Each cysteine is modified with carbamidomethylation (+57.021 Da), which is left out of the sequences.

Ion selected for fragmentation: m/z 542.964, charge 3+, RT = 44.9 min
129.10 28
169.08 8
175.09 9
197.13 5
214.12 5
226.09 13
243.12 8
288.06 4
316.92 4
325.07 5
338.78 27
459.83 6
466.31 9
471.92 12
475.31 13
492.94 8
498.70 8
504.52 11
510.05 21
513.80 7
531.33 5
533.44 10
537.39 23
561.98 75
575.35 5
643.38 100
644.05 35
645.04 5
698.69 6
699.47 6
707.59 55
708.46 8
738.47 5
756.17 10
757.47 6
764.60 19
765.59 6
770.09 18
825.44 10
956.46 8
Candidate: VNKYGFIETPFRR [very high, 99%]
Elemental formula: C76H115N21O19
Bonds covered: 8 of 12
Observed mass: 1625.870 Da
Residues whose order the peaks leave open: I7-E8, T9-R12
Assigned peaks:
175.09	y1
338.78	y5^2
459.83	y7^2
533.44	y8^2
561.98	y9^2
643.38	y10^2
707.59	y11^2
471.92	y11^3
764.60	y12^2
510.05	y12^3
214.12	b2
197.13	b2-NH3
325.07	b3-NH3
537.39	precursor-H2O^3

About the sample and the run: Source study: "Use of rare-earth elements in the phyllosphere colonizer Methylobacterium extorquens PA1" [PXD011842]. The analysed material came from Methylorubrum extorquens PA1. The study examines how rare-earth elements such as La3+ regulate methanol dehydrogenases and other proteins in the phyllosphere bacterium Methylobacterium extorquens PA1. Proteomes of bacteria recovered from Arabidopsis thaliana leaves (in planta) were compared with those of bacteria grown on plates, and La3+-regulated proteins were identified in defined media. Recorded for this sample: strain: PA1; material: bacterial cells. Cleavage enzyme: trypsin. Measured on Orbitrap Fusion (HCD). Fragment m/z values are accurate only to about 0.5.